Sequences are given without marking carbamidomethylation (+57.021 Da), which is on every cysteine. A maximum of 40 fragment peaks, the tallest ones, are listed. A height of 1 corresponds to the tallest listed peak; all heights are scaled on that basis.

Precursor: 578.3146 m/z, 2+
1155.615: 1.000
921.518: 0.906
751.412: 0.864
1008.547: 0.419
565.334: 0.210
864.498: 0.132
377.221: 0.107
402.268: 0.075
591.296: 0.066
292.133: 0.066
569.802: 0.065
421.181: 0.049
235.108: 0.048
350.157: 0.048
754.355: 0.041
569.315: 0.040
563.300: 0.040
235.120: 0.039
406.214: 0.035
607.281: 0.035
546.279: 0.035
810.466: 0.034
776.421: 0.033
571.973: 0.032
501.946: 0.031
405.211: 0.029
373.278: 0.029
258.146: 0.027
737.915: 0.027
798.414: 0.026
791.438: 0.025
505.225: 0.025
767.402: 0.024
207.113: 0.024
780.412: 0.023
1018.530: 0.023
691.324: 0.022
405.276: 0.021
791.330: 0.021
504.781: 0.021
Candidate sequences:
1. FSGLWYAIAK [confident]
Chemical formula: C58H82N12O13
Calculated monoisotopic mass: 1154.6124 Da
Error: +1.9 ppm
Matched intensity: 87%
Bonds covered: 6 of 9
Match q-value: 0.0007
Protein: Retinol-binding protein 4 (Rbp4, Q00724)
Position in protein: 38-47
Protein's organism: Mus musculus
Assignments: 207.113 = a2, 235.108 = b2, 258.146 = internal-SGL, 292.133 = b3, 377.221 = a4, 402.268 = y4, 405.211 = b4, 504.781 = y9++, 563.300 = a5, 565.334 = y5, 569.315 = p-H2O++, 569.802 = p-NH3++, 591.296 = b5, 751.412 = y6, 754.355 = b6, 864.498 = y7, 921.518 = y8, 1008.547 = y9, 1155.615 = p

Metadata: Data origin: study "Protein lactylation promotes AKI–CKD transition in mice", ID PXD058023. The analysed material came from Mus musculus. Conditions of this sample: material: kidney. Digestion: trypsin. The instrument used was timsTOF Pro. Fragment m/z values are singly charged equivalents where a charge could be assigned, and as recorded otherwise.